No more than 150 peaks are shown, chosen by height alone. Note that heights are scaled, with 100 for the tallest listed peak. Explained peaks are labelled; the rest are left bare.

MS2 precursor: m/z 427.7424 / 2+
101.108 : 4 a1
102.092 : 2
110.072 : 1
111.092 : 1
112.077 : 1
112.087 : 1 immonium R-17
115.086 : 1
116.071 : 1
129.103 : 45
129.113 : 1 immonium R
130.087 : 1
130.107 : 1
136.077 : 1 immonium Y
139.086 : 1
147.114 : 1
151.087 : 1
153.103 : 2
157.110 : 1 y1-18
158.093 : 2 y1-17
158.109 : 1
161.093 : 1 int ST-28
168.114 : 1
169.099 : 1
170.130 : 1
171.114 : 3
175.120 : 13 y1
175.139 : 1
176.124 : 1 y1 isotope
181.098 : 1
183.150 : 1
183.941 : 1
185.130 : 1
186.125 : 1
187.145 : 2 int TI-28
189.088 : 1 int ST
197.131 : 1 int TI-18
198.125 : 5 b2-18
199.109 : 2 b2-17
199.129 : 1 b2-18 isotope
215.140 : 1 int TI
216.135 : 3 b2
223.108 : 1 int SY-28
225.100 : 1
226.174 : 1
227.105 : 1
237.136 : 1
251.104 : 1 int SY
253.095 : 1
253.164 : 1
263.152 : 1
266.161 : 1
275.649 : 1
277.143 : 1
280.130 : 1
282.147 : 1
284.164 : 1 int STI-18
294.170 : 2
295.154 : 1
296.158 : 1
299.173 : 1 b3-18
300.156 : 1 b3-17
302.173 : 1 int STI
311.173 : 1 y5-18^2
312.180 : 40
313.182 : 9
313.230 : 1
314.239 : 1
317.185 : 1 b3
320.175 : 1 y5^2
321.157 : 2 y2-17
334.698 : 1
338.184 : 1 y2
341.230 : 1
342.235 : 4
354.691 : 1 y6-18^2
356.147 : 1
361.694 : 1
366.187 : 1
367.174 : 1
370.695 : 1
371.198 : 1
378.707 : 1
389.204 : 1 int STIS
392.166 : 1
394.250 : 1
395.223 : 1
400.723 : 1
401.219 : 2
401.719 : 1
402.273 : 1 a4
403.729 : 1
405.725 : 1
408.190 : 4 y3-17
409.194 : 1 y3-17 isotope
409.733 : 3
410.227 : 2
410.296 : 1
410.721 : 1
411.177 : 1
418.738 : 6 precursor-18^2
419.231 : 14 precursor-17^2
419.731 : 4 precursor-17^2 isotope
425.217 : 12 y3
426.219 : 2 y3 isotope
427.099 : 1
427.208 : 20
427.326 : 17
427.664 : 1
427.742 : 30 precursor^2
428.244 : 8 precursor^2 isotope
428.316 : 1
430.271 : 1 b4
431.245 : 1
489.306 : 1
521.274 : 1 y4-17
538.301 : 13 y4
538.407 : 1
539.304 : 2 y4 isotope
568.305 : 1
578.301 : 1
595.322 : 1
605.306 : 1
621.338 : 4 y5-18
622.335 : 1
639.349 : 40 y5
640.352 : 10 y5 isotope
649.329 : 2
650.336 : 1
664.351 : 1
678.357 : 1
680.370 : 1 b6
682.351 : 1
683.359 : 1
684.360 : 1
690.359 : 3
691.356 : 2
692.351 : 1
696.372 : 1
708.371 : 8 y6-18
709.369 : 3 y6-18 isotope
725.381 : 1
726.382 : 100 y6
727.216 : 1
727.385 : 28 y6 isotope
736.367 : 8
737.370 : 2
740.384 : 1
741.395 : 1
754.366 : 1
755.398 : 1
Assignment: KSTISYR
Assignment confidence: firm, 99%
Other candidates: none close
Chemical formula: C37H63N11O12; Theoretical neutral mass: 853.4658 Da; Intensity explained: 61%; Bond coverage: 6 of 6; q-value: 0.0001; From protein: 3-isopropylmalate dehydratase (DEACI_0558, A0A8S0XX40); Position in protein: 62-68; Organism: Acididesulfobacillus acetoxydans; Order taken from the database: none

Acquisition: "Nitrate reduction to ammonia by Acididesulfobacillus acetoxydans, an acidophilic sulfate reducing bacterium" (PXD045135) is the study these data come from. Sample species: Acididesulfobacillus acetoxydans. enzyme=trypsin. Acquisition: HCD on Orbitrap Exploris 480.